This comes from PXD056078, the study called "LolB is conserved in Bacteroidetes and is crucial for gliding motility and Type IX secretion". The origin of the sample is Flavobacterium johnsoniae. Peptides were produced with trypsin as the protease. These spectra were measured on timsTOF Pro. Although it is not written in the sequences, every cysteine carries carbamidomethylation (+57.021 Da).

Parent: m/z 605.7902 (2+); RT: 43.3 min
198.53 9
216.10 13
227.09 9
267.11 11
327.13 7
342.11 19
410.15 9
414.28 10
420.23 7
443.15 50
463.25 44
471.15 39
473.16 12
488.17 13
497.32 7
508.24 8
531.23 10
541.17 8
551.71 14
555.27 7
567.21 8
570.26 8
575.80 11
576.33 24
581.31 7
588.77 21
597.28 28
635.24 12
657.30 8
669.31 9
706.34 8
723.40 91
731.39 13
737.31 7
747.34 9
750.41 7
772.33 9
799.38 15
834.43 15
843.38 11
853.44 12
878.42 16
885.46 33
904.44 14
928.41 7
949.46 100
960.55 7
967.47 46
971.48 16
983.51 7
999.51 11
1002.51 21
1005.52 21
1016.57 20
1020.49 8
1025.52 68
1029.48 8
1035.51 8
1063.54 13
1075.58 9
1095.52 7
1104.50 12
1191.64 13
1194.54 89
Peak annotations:
y4+	463.25
y5+ +I	576.33
y6+ +F	723.40
y8+ +DE	967.47
b4+	488.17
b5+ +F	635.24
y7-H2O+	834.43
y8-H2O+	949.46
precursor-NH3++	597.28
Best candidate: WGDEFITNTK
P(correct): 75%